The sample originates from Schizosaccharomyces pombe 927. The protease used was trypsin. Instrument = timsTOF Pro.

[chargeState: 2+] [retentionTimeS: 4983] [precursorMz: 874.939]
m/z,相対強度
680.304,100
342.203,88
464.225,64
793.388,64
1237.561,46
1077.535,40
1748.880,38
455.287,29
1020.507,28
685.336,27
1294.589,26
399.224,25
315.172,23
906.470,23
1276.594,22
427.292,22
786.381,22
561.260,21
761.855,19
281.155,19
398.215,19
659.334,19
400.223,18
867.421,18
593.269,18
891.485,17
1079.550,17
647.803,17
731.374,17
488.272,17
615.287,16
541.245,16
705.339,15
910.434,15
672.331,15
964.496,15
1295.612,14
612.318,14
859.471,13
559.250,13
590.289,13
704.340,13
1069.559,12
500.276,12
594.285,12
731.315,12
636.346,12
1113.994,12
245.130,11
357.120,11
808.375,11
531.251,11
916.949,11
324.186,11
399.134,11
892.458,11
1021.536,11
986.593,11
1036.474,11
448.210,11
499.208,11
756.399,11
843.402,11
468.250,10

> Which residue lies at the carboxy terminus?
R, that is, arginine.

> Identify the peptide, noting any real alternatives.
1) ILDIGC(cam)GGGILSESMAR (high)

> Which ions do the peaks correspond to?
- 680.304: y6
- 342.203: b3
- 464.225: y4
- 793.388: y7
- 1237.561: y12
- 1077.535: y11
- 455.287: b4
- 1020.507: y10
- 1294.589: y13
- 399.224: LDIG internal
- 906.470: y8
- 1276.594: y13-H2O
- 427.292: a4
- 786.381: b8
- 761.855: y15++
- 593.269: y5
- 647.803: y13++
- 672.331: b6
- 704.340: y14++
- 1069.559: b11
- 324.186: b3-H2O
- 843.402: b9

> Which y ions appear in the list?
y4, y5, y6, y7, y8, y10, y11, y12, y13, y14 and y15.

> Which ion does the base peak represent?
The ion y6 accounts for m/z 680.304: the last 6 residues (SESMAR), charge 1+.

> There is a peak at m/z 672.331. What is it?
At m/z 672.331: b6, corresponding to the first 6 residues (ILDIGC), charge 1+.

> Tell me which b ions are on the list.
b3, b4, b6, b8, b9 and b11.